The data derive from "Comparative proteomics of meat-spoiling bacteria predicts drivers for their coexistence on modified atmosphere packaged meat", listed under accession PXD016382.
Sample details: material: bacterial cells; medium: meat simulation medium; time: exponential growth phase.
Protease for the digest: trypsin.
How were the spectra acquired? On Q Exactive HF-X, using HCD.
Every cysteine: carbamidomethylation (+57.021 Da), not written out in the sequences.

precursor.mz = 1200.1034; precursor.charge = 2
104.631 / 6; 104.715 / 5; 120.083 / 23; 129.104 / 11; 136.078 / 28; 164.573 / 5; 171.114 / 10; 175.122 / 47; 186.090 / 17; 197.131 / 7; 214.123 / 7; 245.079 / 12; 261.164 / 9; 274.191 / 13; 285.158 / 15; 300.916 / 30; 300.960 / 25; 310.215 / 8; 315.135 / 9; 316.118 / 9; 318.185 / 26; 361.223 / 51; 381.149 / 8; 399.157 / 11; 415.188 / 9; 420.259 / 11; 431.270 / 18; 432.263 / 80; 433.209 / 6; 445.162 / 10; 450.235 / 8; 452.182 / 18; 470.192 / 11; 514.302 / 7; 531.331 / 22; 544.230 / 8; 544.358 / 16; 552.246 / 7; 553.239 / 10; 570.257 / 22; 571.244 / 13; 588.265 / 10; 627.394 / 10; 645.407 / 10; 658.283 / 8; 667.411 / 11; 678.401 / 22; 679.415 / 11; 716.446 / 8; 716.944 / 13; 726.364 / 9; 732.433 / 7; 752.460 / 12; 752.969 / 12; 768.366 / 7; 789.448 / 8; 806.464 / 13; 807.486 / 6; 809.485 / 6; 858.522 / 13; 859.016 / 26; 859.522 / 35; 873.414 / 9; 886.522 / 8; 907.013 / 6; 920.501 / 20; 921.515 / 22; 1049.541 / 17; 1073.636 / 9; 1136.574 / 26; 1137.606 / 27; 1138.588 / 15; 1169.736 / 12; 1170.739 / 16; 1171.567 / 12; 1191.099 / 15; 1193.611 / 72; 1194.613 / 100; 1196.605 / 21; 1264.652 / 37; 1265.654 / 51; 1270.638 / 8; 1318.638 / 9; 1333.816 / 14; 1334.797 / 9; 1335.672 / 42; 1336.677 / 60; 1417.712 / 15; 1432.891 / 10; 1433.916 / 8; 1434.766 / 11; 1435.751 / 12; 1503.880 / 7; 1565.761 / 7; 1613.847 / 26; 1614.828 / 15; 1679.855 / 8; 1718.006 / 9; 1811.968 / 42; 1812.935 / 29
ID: QGETATPTPVFVANLFFESSTR (very likely)
Monoisotopic mass: 2398.1805 Da | Intensity explained: 18% | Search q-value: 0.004 | Protein: Aspartate carbamoyltransferase (pyrB, A0A1D2LD53) | Taxon: Brochothrix thermosphacta | Measured neutral mass: 2398.192 Da | Order taken from the database: Q1-G2, T4-T6, P7-T8, P9-V10, A13-L15, F16-E18, S19-T21
Annotated peaks: 175.122 is y1, 1811.968 is y16, 1613.847 is y14, 120.083 is immonium F, 570.257 is b6-H2O, 186.090 is b2, 1191.099 is prec-H2O++, 1417.712 is y12, 571.244 is b6-NH3, 1171.567 is y10, 399.157 is b4-NH3, 470.192 is b5-NH3, 588.265 is b6, 873.414 is y7, 315.135 is b3, 1270.638 is y11, 450.235 is y4, 768.366 is b8-H2O, 433.209 is y4-NH3